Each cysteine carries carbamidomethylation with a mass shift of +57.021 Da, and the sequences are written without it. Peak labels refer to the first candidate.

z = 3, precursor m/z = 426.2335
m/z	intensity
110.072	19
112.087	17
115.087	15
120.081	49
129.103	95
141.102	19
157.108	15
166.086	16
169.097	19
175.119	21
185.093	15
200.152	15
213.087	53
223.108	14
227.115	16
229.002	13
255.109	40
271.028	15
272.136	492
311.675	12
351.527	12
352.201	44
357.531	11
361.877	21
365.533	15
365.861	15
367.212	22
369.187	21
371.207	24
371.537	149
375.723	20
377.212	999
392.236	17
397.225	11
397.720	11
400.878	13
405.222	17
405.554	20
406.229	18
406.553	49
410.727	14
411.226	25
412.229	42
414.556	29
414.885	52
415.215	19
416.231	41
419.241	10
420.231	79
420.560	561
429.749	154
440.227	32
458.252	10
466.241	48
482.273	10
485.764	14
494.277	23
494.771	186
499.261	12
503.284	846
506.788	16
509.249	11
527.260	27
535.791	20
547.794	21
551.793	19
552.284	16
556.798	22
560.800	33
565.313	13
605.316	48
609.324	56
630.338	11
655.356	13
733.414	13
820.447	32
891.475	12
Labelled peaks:
mz,ion
166.086,y1
223.108,y2
466.241,y4
311.675,y5++
375.723,y6++
419.241,y7++
503.284,y9++
560.800,y10++
272.136,b2
369.187,b3
440.227,b4
527.260,b5
655.356,b6
406.229,b7++
605.316,y5-NH3
733.414,y6-NH3
367.212,y6-NH3++
820.447,y7-NH3
410.727,y7-NH3++
891.475,y8-NH3
494.277,y9-H2O++
494.771,y9-NH3++
551.793,y10-H2O++
552.284,y10-NH3++
255.109,b2-NH3
509.249,b5-H2O
397.225,b7-H2O++
397.720,b7-NH3++
547.794,b10-NH3++
412.229,a4
499.261,a5
420.231,precursor-H2O+++
420.560,precursor-NH3+++
141.102,internal PA-CO
169.097,internal PA
185.093,internal DP-CO
213.087,internal DP
112.087,imm(R-NH3)
120.081,imm(F)
First choice: RDPASKRSRGF
Match confidence: 0.99
Modifications: none; Formula: C53H89N21O16; Monoisotopic mass: 1275.6796 Da; Protein: Heterogeneous nuclear ribonucleoproteins A2/B1 (HNRNPA2B1, P22626); Specificity: one end was not made by the enzyme; Order not fixed by the main ion series: S8-R9

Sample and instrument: Organism: Homo sapiens. Protein cleavage by chymotrypsin. Fragment spectra were generated by HCD and measured on Q Exactive Plus.